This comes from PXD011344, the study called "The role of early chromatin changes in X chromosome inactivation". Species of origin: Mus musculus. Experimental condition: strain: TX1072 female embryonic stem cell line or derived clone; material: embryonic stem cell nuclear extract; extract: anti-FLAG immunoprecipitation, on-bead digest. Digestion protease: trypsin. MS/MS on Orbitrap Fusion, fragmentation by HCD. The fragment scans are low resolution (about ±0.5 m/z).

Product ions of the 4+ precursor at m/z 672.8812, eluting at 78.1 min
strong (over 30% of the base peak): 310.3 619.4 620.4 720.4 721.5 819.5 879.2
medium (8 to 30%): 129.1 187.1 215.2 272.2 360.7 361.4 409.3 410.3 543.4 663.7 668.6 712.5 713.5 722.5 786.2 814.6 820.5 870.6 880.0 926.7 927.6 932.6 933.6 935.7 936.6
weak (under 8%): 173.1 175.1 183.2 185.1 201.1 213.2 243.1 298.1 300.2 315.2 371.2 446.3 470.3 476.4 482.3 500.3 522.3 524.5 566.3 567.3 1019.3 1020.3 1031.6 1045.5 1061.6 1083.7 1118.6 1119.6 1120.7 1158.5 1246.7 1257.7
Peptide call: ELKELVKELSSSVQGELVTPLHPR
Assignment confidence: 0.99
Molecular formula: C119H202N32O38
Precursor error: +3.7 ppm
Intensity explained: 72%
Bond coverage: 15 of 23
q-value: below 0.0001
Organism: Mus musculus
Peak assignments:
* 175.1 = y1
* 215.2 = a2
* 243.1 = b2
* 272.2 = y2
* 310.3 = y5 2+
* 360.7 = y6 2+
* 371.2 = b3
* 409.3 = y3
* 482.3 = b4-H2O
* 500.3 = b4
* 522.3 = y4
* 543.4 = b15 3+
* 619.4 = y5
* 620.4 = y5 iso1
* 668.6 = p-H2O 4+
* 712.5 = b6
* 720.4 = y6
* 721.5 = y6 iso1
* 786.2 = b14 2+
* 814.6 = b15 2+
* 819.5 = y7
* 820.5 = y7 iso1
* 879.2 = b16 2+
* 926.7 = b17-H2O 2+
* 932.6 = y8
* 933.6 = y8 iso1
* 935.7 = b17 2+
* 1061.6 = y9
* 1118.6 = y10
* 1246.7 = y11
* 1257.7 = b23 2+